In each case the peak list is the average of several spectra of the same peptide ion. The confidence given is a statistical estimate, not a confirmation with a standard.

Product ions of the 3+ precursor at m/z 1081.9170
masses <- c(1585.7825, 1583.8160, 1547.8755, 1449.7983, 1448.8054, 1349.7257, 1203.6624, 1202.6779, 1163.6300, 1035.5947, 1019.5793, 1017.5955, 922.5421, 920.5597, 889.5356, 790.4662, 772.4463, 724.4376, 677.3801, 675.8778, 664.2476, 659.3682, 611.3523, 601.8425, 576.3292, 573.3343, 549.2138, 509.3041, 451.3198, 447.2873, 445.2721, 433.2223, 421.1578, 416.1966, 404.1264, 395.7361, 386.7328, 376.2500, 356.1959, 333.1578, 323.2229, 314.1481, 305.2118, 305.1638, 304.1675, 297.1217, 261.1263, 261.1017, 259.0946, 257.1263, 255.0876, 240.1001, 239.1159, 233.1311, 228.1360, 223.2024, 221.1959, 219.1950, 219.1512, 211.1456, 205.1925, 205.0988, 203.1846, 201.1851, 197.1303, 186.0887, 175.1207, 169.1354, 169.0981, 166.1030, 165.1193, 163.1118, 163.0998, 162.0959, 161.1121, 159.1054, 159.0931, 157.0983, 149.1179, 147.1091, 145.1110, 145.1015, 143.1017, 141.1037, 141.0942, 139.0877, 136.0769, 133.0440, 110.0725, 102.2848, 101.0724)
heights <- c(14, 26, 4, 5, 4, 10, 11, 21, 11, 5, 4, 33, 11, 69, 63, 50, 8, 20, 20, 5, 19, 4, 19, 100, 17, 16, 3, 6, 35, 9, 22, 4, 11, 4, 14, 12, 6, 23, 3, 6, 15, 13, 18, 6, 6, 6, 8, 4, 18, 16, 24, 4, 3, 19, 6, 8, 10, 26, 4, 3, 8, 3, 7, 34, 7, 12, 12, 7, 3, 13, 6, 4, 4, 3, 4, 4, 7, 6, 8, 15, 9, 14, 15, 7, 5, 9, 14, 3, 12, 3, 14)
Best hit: (itraq8)-AAETLVQQGFVVLPYC(cam)GADPVLC(cam)K(itraq8) (prob. 0.99)
Elemental formula: C132[13C]14H235N35[15N]2O41S2
Bonds covered: 18 of 23
Assigned peaks:
920.5597	y5
889.5356	b6
790.4662	b5
451.3198	y1
1017.5955	b7
1583.8160	y11
376.2500	b1
1202.6779	b9
724.4376	y3
677.3801	b4
664.2476	internal PYC(cam)GAD
233.1311	internal PY-28
611.3523	y2
305.2118	intact tag
576.3292	b3
257.1263	internal QQ
136.0769	Imm-Y
404.1264	internal C(cam)GAD
101.0724	Imm-Q
314.1481	internal QQG
186.0887	internal QG
1203.6624	b9+i
1163.6300	y8
421.1578	internal PYC(cam)
1349.7257	b10
447.2873	b2
772.4463	b5-18
261.1263	internal PY
197.1303	internal PV
169.1354	internal PV-28
228.1360	internal VQ
304.1675	internal GFV
333.1578	internal QGF
1035.5947	y6
1449.7983	b11+i
1547.8755	b12
1448.8054	b11
659.3682	b4-18
549.2138	internal PYC(cam)GA
133.0440	Imm-C(cam)
205.0988	internal GF
211.1456	internal LP
356.1959	internal VQQ

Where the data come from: Taxon: Escherichia coli. MS2 fragmentation method: HCD.